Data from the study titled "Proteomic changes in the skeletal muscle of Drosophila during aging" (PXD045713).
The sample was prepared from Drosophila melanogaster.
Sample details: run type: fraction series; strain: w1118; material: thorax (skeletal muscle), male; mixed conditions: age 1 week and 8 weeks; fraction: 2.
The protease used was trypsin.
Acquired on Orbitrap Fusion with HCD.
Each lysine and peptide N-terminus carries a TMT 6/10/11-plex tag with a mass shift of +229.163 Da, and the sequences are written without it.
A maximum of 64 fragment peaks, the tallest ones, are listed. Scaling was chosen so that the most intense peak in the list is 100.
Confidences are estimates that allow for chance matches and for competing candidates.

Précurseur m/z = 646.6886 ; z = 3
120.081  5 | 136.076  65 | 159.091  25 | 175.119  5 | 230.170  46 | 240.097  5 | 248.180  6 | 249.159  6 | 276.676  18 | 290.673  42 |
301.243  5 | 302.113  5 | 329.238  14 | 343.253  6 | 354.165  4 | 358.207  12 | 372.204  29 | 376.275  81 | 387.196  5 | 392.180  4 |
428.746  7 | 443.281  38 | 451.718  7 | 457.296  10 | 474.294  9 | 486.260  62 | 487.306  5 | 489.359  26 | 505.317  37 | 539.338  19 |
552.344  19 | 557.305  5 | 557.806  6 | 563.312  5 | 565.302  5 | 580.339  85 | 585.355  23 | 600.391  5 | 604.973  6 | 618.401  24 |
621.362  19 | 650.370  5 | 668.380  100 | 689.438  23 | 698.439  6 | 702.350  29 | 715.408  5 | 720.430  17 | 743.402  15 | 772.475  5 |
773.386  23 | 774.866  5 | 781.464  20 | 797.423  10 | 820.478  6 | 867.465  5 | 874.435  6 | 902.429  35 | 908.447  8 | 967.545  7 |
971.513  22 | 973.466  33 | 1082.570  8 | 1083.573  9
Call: VNHYIDWIYEK
Certainty: confident, 99%
Formula: C87[13C]8H138N18[15N]2O23; Theoretical neutral mass: 1937.0453 Da; Precursor error: -0.7 ppm; Explained intensity: 65%; Protein match: Tequila, isoform G (teq, Q9VSU2); Residues: 2774-2784; Residues the ladder does not order: none
Identified fragments: 136.076 -> imm. Y | 159.091 -> imm. W | 230.170 -> tag ion | 290.673 -> b3²⁺ | 301.243 -> a1 | 302.113 -> int. DW | 329.238 -> b1 | 372.204 -> b4²⁺ | 376.275 -> y1 | 392.180 -> int. YID | 428.746 -> b5²⁺ | 443.281 -> b2 | 486.260 -> b6²⁺ | 487.306 -> y2-H2O | 505.317 -> y2 | 552.344 -> a3 | 563.312 -> b3-NH3 | 580.339 -> b3 | 650.370 -> y3-H2O | 668.380 -> y3 | 715.408 -> a4 | 743.402 -> b4 | 773.386 -> b10-NH3²⁺ | 781.464 -> y4 | 967.545 -> y5 | 971.513 -> b6 | 1082.570 -> y6 | 1083.573 -> y6 13C